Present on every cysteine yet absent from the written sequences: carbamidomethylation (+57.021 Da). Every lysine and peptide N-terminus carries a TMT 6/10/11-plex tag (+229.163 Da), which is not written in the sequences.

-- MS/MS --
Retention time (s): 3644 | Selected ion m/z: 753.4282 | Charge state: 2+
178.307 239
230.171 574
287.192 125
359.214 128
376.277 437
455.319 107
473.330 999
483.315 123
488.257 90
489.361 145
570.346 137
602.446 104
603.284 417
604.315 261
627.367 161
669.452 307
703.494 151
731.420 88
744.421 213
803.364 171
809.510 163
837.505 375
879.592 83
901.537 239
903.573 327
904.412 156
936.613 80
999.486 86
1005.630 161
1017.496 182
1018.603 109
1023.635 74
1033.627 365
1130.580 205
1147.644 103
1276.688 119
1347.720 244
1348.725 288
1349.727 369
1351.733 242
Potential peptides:
- EEDAETLLK (very high, 99%)
Monoisotopic mass: 1504.8390 Da; Precursor error: +1.9 ppm; Explained intensity: 40%; Backbone bonds with an ion: 7 of 8; Neutral mass: 1504.842 Da
Ion assignments:
  376.277 y1
  489.361 y2
  602.446 y3
  703.494 y4
  903.573 y6
  1018.603 y7
  1147.644 y8
  359.214 b1
  488.257 b2
  603.284 b3
  803.364 b5
  904.412 b6
  1017.496 b7
  1130.580 b8
  999.486 b7-H2O
  744.421 p-H2O 2+
  230.171 cleaved tag
Probable second peptide in the scan: GPVSGPLPVPK, charge 2, m/z 753.48; its peaks: y2 473.330, b3 483.315, b4 570.346, b5 627.367, y4 669.452, b7 837.505, y6 879.592, y7 936.613, b9 1033.627

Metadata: The sample analysed here came from Arabidopsis thaliana. Recorded for this sample: strain: Col-4; material: seedlings; genotype: wild type; medium: half-strength Murashige and Skoog, 1% sucrose, agar; fraction: 5. Protease used: trypsin. Data were collected with HCD fragmentation on Orbitrap Fusion Lumos.